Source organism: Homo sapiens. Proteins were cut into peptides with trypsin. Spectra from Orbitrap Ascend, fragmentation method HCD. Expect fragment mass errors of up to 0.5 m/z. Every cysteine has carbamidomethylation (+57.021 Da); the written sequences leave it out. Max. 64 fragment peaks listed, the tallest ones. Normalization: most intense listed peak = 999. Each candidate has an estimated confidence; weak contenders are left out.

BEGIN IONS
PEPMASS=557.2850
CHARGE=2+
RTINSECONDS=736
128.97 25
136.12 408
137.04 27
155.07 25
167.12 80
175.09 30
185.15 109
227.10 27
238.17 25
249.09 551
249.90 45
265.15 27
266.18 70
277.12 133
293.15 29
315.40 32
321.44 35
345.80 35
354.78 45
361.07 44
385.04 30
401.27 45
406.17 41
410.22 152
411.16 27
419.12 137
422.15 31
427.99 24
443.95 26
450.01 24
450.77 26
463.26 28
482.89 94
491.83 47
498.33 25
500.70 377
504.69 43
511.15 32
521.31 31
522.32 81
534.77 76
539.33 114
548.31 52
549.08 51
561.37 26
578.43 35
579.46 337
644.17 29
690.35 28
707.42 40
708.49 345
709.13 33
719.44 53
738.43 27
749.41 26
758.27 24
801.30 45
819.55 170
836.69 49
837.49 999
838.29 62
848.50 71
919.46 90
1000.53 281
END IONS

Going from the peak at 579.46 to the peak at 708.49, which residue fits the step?
A residue mass of 129.04, that of glutamate (E), matches the observed gap of 129.03.

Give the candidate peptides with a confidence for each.
* LYEEGSNK(+8)R(+10)	confident

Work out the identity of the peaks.
837.49: y7
249.09: a2
136.12: immonium Y
500.70: y8^2
708.49: y6
579.46: y5
1000.53: y8
819.55: y7-18
410.22: y7-18^2
419.12: y7^2
277.12: b2
185.15: y1
522.32: y4
167.12: y1-18
406.17: b3
321.44: y2
690.35: y6-18
561.37: y5-18

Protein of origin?
Proteasome subunit alpha type-3 (PSMA3, P25788), residues 58 to 66.

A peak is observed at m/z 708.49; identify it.
m/z 708.49: y6, the last 6 residues (EGSNKR), charge 1+.